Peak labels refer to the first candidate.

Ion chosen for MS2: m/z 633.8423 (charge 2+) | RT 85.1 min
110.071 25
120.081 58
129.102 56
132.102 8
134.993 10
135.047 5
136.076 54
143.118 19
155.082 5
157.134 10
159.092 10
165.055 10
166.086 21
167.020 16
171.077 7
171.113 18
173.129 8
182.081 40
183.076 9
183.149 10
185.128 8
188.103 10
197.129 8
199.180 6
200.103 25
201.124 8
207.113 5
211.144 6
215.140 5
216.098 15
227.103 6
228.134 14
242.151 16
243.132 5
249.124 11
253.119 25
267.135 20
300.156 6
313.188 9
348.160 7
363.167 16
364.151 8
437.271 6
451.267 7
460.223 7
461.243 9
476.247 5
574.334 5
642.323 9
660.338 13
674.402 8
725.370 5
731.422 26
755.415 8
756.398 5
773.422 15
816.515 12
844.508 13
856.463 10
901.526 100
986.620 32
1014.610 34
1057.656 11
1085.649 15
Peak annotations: 166.086 [y1]; 267.135 [y2]; 200.103 [b2]; 313.188 [b3]; 460.223 [b4]; 660.338 [b6]; 773.422 [b7]; 249.124 [y2-18]; 363.167 [y3-18]; 364.151 [y3-17]; 476.247 [y4-18]; 183.076 [b2-17]; 642.323 [b6-18]; 755.415 [b7-18]; 756.398 [b7-17]; 348.160 [int LM(+15.99)S]; 461.243 [int LM(+15.99)SL]; 120.081 [Imm-F]
Interpretation: AQLM(+15.99)SLIINTF, high, 99%
Monoisotopic mass: 1265.6690 Da | Intensity explained: 26% | Bond coverage: 7 of 10 | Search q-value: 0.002

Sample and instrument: Species listed for the study: Escherichia coli and Homo sapiens. The sample: strain: A549; material: cells. There was no protease digestion in this experiment. Recorded with HCD fragmentation (instrument: Orbitrap Exploris 480).